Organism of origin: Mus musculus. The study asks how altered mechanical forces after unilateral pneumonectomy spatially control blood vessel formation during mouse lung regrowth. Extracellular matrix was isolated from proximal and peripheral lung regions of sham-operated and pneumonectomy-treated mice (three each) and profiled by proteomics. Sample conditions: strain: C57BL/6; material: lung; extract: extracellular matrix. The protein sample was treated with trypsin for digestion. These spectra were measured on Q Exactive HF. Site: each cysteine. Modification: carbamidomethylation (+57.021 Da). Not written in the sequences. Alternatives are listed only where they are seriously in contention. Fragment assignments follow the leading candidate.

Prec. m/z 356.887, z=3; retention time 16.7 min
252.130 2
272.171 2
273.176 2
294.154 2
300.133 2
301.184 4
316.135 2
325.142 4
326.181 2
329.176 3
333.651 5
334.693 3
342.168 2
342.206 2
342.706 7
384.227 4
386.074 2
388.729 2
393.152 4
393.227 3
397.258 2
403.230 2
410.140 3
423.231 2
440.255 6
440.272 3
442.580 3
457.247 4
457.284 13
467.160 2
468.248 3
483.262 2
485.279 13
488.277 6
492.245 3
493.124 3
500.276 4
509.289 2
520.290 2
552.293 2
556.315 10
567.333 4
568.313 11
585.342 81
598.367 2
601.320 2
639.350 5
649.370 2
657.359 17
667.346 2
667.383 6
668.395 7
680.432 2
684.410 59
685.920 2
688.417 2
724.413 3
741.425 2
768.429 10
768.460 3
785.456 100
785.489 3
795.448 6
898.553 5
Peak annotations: 301.18: y3+ | 457.28: y4+ | 585.34: y5+ | 684.41: y6+ | 342.71: y6++ | 785.46: y7+ | 393.23: y7++ | 768.46: b7+ | 440.26: y4-NH3+ | 568.31: y5-NH3+ | 667.38: y6-NH3+ | 768.43: y7-NH3+ | 384.23: y7-H2O++ | 485.28: internal TVQR
ID: AVITVQRPGK
P(correct): 0.99
Competing matches: none in contention
Molecular formula: C47H85N15O13
Monoisotopic mass: 1067.6451 Da
Explained intensity: 66%
Bond coverage: 5 of 9
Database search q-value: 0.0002
Source protein: Laminin subunit beta-1 (Lamb1, P02469)
Location: 627-636
Species: Mus musculus
Measured neutral mass: 1067.639 Da